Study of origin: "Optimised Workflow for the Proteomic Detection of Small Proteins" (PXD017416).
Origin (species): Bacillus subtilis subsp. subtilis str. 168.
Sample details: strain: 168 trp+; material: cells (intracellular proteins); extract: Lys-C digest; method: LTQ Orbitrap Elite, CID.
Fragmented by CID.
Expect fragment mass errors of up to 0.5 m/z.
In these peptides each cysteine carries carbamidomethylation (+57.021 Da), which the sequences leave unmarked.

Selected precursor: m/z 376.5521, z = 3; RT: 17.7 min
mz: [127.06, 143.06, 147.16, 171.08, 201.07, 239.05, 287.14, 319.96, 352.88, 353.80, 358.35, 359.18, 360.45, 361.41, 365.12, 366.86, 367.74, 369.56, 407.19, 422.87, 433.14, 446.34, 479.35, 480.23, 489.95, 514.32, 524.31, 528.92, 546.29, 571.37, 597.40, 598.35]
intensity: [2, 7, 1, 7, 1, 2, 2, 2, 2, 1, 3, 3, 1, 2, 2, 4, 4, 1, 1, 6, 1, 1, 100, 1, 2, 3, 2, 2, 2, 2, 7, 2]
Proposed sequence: AVIERISPDK [99%]
Modifications: none
Precursor mass error: -0.1 ppm
Intensity explained: 69%
Bonds covered: 4 of 9
From protein: Bifunctional protein FolD (folD, P54382)
Residues: 108-117
Protein's organism: Bacillus subtilis
Precursor neutral mass: 1126.634 Da
Annotated peaks: 358.35 = y6++ | 422.87 = y7++ | 479.35 = y8++ | 528.92 = y9++ | 171.08 = b2 | 143.06 = a2